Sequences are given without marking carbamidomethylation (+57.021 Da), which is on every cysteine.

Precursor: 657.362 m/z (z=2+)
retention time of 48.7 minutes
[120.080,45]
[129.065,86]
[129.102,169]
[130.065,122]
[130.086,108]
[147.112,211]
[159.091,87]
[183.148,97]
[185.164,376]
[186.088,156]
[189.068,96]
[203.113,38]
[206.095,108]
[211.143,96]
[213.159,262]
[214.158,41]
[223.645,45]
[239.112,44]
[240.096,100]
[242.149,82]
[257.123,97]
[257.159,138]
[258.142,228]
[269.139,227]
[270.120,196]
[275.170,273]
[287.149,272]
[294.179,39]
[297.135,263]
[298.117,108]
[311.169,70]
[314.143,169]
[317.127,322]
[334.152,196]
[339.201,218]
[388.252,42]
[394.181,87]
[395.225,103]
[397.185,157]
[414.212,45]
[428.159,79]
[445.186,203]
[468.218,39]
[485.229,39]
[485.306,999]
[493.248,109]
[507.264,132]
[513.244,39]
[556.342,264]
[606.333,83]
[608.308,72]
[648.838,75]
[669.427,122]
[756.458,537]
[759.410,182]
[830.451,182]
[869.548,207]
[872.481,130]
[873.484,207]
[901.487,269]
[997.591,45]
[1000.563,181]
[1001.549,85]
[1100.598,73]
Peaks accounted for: y4 = 485.306, y7 = 756.458, b3 = 317.127, y2 = 275.170, y5 = 556.342, y2-NH3 = 258.142, int(PIQ) = 339.201, y1 = 147.112, y8 = 869.548, b4 = 445.186, int(GQQ) = 314.143, y1-H2O = 129.102, y2-H2O = 257.159, y6 = 669.427, y1-NH3 = 130.086, b2 = 189.068, b4-NH3 = 428.159, y9 = 997.591, y3 = 388.252
Candidates:
1. MGQQISLAPIQK [0.99]
Formula: C57H100N16O17S
Calculated mass: 1312.7173 Da
Matched intensity: 44%
Cleavages seen: 10 of 11
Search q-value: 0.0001
Protein: CDK-activating kinase assembly factor MAT1 (Mnat1, P51949)
Residues: 229-240
Precursor neutral mass: 1312.709 Da
Another precursor seems to contribute: QWVAAGGHITFK [z=2] - y2 = 294.179, y3 = 395.225, b3 = 414.212, y7 = 759.410, y8 = 830.451, y9 = 901.487

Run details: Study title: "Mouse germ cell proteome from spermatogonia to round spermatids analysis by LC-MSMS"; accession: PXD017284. Sample origin: Mus musculus. Experimental condition: material: male germ cells; fraction: fraction 5. Digestion: trypsin. How were the spectra acquired? On Q Exactive HF, using HCD.